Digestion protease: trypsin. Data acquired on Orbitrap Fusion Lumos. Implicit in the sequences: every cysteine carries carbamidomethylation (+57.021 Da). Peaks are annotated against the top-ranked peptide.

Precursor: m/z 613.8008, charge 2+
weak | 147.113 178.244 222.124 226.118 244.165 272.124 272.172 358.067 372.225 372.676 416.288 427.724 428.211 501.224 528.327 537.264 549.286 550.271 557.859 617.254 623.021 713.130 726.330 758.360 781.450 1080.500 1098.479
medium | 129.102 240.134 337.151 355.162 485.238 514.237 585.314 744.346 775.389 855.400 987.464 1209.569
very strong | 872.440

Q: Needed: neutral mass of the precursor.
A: 1225.587 Da, i.e. (m/z − 1.00728) × 2.

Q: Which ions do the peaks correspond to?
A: {"147.113": "y1 +K", "372.225": "y3 +PQ", "528.327": "y4 +R", "775.389": "y6 +CS", "872.440": "y7 +P", "987.464": "y8 +D", "240.134": "b2 +(pyro)-QK", "355.162": "b3 +D", "1080.500": "b9", "129.102": "y1-H2O", "758.360": "y6-NH3", "427.724": "y7-H2O++", "428.211": "y7-NH3++", "485.238": "y8-H2O++", "549.286": "y9-H2O++", "222.124": "b2-H2O", "337.151": "b3-H2O", "226.118": "int. PQ", "501.224": "int. PCSR"}

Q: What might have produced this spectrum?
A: (pyro)-QKDPCSRPQK
Confidence: almost certain
Could also be: nothing close

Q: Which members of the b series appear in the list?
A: b2, b3 and b9.